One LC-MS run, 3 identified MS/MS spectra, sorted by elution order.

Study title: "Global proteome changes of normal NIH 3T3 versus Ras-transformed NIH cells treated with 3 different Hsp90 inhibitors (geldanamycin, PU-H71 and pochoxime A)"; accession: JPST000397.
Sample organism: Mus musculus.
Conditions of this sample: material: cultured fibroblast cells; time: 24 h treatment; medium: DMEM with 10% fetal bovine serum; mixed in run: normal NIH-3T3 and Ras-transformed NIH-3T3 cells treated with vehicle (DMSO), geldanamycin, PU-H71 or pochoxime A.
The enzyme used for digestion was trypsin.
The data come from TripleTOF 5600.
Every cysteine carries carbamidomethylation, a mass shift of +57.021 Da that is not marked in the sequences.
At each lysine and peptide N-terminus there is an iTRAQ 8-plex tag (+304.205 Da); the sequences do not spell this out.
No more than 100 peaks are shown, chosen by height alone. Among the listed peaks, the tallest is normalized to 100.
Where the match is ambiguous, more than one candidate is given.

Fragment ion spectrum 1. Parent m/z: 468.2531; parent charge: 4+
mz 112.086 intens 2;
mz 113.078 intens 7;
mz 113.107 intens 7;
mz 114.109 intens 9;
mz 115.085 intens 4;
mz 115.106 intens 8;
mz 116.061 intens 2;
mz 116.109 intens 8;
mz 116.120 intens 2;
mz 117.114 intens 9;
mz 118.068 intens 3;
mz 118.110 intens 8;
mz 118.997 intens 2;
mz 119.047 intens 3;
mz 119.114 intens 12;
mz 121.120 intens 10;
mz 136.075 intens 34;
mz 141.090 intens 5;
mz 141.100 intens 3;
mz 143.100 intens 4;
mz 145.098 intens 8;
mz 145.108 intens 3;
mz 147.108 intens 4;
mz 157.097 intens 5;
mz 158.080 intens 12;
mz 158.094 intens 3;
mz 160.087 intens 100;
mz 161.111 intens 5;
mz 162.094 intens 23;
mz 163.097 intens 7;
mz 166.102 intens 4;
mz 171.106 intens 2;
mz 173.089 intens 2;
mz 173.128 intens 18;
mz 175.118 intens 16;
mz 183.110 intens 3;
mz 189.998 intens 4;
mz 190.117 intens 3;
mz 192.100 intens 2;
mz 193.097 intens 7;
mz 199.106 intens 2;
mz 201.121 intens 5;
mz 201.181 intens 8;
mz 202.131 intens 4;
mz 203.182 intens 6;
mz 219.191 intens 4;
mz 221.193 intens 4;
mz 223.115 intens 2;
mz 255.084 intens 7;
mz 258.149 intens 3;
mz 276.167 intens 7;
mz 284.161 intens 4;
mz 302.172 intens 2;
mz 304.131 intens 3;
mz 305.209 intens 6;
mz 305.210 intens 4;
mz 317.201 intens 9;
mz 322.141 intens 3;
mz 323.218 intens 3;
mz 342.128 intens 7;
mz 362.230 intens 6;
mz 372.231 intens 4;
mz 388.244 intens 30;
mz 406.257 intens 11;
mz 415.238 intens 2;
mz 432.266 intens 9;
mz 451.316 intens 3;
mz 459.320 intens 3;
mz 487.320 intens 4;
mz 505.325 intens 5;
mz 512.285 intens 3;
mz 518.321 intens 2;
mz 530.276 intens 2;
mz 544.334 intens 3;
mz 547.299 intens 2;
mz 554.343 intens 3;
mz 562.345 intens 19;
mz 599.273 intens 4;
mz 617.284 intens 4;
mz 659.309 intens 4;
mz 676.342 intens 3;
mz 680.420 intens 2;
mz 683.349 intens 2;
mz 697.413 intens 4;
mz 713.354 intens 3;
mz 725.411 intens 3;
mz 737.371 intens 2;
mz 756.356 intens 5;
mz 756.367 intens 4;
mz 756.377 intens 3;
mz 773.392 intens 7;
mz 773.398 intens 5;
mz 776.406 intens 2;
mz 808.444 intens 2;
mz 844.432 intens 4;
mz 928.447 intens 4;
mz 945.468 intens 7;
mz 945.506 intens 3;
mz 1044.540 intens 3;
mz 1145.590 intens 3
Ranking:
  TVGYTVTAPEDTRR (0.99)
Chemical formula: C73[13C]7H132N23[15N]O27; Calculated monoisotopic mass: 1868.9899 Da; Taxon: Mus musculus; Precursor neutral mass: 1868.983 Da
Peak assignments: 112.086 is immonium R-NH3, 113.107 is tag reporter, 114.109 is tag reporter, 115.106 is tag reporter, 116.109 is tag reporter, 116.120 is tag reporter, 117.114 is tag reporter, 118.110 is tag reporter, 119.114 is tag reporter, 121.120 is tag reporter, 136.075 is immonium Y, 158.094 is y1-NH3, 175.118 is y1, 284.161 is TVT-H2O internal, 302.172 is TVT internal, 304.131 is GYT-H2O internal, 305.210 is cleaved tag, 322.141 is GYT internal, 342.128 is PED internal, 406.257 is b1, 415.238 is y3-NH3, 432.266 is y3, 487.320 is b2-H2O, 505.325 is b2, 530.276 is y4-NH3, 544.334 is b3-H2O, 547.299 is y4, 562.345 is b3, 599.273 is PEDTR internal, 659.309 is y5-NH3, 676.342 is y5, 683.349 is y12^2+, 697.413 is a4, 725.411 is b4, 756.367 is y6-NH3, 773.392 is y6, 808.444 is b5-H2O, 844.432 is y7, 928.447 is y8-NH3, 945.468 is y8, 1044.540 is y9, 1145.590 is y10

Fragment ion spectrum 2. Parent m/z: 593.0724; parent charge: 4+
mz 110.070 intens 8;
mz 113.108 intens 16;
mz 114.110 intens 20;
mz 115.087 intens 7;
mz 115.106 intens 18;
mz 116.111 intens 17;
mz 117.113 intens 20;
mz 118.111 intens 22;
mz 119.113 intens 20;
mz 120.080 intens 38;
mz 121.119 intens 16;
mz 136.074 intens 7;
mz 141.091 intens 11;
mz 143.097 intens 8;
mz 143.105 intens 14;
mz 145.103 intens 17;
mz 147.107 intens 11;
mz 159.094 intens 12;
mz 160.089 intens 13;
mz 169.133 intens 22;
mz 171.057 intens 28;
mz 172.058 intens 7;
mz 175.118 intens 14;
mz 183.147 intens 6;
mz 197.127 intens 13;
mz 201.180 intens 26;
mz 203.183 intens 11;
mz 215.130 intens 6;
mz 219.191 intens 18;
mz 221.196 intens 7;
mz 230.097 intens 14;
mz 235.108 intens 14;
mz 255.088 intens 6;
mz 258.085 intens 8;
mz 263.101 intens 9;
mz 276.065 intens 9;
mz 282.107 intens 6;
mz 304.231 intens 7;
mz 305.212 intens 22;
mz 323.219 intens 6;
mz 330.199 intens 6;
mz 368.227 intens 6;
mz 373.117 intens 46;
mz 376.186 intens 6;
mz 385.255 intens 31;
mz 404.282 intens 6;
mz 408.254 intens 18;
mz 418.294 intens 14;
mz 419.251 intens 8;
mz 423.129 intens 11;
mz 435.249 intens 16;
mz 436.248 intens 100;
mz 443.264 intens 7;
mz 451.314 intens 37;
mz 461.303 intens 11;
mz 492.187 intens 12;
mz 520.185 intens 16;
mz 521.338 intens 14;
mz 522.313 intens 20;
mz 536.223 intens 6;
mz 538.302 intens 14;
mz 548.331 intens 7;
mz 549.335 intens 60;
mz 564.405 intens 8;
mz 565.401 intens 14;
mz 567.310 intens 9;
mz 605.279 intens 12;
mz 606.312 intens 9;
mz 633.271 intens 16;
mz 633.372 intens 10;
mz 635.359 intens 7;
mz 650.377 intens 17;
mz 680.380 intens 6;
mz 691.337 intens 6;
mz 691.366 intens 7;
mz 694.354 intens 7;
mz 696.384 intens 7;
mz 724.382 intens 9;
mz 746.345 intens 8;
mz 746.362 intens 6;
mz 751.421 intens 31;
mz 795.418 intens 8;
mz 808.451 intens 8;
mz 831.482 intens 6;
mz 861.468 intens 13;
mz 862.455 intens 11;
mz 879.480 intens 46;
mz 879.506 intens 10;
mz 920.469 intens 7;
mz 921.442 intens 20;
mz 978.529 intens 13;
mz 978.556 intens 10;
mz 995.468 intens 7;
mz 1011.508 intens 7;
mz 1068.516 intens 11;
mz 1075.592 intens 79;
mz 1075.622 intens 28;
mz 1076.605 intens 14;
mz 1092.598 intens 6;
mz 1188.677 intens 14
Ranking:
  MIPCDFLIPVQTQHPIR (0.99)
Chemical formula: C100[13C]7H173N28[15N]O27S2; Calculated monoisotopic mass: 2368.2702 Da; Precursor neutral mass: 2368.260 Da
Peak assignments: 110.070 is immonium H, 113.108 is tag reporter, 114.110 is tag reporter, 115.106 is tag reporter, 116.111 is tag reporter, 117.113 is tag reporter, 118.111 is tag reporter, 119.113 is tag reporter, 121.119 is tag reporter, 175.118 is y1, 305.212 is cleaved tag, 368.227 is y3-NH3, 373.117 is PCD internal, 376.186 is DFL internal, 385.255 is y3, 408.254 is a1, 423.129 is CDF internal, 436.248 is b1, 520.185 is PCDF internal, 521.338 is a2, 522.313 is y4, 538.302 is y9^2+, 549.335 is b2, 633.271 is PCDFL internal, 650.377 is y5, 751.421 is y6, 861.468 is y7-H2O, 862.455 is y14^2+, 879.480 is y7, 921.442 is b5, 978.556 is y8, 1068.516 is b6, 1075.592 is y9, 1076.605 is y9 iso1, 1188.677 is y10

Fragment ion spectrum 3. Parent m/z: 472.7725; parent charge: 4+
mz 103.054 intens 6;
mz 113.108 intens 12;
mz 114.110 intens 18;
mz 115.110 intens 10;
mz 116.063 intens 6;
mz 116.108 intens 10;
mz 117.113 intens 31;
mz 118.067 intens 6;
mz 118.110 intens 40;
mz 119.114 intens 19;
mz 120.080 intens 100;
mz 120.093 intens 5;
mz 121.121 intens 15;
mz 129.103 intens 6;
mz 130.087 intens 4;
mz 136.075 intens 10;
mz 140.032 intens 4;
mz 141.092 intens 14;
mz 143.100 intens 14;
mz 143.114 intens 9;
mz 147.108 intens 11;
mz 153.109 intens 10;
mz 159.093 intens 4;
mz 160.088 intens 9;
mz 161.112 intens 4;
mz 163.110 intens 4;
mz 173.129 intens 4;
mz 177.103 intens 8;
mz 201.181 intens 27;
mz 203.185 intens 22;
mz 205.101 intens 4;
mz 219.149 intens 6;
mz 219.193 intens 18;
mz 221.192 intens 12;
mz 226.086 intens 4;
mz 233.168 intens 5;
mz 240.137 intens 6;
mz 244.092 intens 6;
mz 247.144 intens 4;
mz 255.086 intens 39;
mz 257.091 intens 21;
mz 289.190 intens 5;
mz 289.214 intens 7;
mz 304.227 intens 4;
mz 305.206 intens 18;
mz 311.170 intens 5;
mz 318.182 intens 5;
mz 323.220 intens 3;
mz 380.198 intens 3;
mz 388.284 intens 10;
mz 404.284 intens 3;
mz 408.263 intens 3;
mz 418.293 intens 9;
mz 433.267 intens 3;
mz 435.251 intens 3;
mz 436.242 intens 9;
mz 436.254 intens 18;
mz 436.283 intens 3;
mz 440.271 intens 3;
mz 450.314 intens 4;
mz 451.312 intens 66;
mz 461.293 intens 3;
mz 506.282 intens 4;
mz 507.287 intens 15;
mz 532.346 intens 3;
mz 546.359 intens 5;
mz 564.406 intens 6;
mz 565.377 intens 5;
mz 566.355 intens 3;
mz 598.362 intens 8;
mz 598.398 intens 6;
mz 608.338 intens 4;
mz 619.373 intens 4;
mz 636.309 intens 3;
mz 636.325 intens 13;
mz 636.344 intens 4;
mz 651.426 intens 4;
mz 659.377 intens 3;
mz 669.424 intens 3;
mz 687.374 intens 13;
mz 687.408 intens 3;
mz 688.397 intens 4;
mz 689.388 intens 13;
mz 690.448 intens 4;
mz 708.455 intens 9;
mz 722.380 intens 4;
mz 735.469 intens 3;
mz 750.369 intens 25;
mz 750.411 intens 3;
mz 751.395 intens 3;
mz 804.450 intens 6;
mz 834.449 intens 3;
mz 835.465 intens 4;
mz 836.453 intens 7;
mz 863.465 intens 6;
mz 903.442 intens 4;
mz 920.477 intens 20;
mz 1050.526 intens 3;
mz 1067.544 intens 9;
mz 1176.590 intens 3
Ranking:
  MAENLGFLGSLK (0.99)
Chemical formula: C71[13C]14H142N20[15N]2O23S; Calculated monoisotopic mass: 1887.0749 Da; Taxon: Mus musculus; Precursor neutral mass: 1887.061 Da
Peak assignments: 113.108 is tag reporter, 114.110 is tag reporter, 115.110 is tag reporter, 116.108 is tag reporter, 117.113 is tag reporter, 118.110 is tag reporter, 119.114 is tag reporter, 121.121 is tag reporter, 318.182 is LGF internal, 408.263 is a1, 436.254 is b1, 451.312 is y1, 507.287 is b2, 564.406 is y2, 608.338 is a3, 636.325 is b3, 651.426 is y3, 690.448 is y4-H2O, 708.455 is y4, 722.380 is a4, 750.369 is b4, 835.465 is a5, 863.465 is b5, 903.442 is b6-NH3, 920.477 is b6, 1050.526 is b7-NH3, 1067.544 is b7